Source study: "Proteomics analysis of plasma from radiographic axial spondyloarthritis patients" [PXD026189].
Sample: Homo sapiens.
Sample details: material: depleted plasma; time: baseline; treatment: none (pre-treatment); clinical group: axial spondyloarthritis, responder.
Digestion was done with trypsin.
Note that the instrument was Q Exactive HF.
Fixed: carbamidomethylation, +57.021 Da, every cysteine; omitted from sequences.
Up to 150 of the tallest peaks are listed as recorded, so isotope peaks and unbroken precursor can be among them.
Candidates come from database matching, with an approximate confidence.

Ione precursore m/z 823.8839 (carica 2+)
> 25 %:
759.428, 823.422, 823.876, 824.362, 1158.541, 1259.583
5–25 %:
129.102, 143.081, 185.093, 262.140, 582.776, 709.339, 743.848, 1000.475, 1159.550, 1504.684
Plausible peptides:
1. AASGTTGTYQEW[+3.9949]KDK (0.35)
Measured neutral mass: 1645.753 Da
Peak identities: 129.102 y1-H2O+; 143.081 b2+; 262.140 y2+; 709.339 y5+; 743.848 y13-H2O++; 1000.475 y7+; 1158.541 y9+; 1159.550 y9+ iso1; 1259.583 y10+; 1504.684 y13+